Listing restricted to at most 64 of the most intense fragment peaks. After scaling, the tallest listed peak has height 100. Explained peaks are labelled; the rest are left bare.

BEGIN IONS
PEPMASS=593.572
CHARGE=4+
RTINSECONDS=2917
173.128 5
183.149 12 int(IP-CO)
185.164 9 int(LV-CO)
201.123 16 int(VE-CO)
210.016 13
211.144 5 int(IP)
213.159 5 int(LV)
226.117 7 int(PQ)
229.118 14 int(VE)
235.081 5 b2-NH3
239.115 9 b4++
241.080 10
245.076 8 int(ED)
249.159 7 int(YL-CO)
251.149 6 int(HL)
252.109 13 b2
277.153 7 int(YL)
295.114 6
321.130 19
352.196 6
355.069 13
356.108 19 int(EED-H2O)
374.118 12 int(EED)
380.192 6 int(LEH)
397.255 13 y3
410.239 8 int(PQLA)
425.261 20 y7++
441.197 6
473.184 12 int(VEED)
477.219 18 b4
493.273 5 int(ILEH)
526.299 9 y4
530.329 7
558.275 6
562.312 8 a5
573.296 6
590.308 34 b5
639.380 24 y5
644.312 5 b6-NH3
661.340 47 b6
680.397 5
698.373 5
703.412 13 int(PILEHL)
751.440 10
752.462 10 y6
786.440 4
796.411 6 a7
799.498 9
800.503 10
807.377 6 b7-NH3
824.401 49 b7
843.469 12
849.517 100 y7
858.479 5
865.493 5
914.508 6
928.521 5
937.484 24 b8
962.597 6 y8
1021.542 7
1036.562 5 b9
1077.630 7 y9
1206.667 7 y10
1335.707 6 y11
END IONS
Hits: {"NHPQLAYLVEEDIPILEHLK": "high"}
Bond coverage: 15 of 19 | Source protein: Putative nucleosome assembly protein (NAP) (TGGT1_288630, A0A125YGQ6) | Residues: 104-123 | Taxon: Toxoplasma gondii | Measured neutral mass: 2370.259 Da | Order not fixed by the main ion series: N1-H2, P3-Q4, H18-K20

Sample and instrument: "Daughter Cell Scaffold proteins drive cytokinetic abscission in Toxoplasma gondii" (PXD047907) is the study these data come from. Derived from Toxoplasma gondii GT1. Sample conditions: material: tachyzoites. Protein digestion was performed with trypsin. For these measurements the instrument was Q Exactive.